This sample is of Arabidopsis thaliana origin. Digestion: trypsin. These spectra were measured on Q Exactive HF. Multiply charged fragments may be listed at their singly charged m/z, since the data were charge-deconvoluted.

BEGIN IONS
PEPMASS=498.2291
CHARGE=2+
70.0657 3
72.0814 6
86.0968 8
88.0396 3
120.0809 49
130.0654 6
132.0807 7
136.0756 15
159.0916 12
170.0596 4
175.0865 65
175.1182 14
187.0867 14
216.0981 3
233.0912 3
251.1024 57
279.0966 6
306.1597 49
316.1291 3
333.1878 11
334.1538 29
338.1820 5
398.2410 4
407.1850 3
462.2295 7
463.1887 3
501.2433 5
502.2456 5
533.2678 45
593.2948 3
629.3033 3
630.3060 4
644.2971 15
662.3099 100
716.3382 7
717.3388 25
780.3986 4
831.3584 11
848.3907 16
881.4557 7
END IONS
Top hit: FWEAETGR
Probability: 90%
Also possible: nothing close
Mods: none; Calculated mass: 994.4508 Da; Mass error: -7.2 ppm; Explained intensity: 57%; Bonds covered: 6 of 7; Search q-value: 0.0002; Precursor neutral mass: 994.444 Da
Assigned peaks: Imm-F (120.0809), Imm-W (159.0916), y1 (175.1182), a2 (306.1597), internal WE (316.1291), y3 (333.1878), b2 (334.1538), y4 (462.2295), y5 (533.2678), y6-H2O (644.2971), y6 (662.3099), y7-NH3 (831.3584), y7 (848.3907)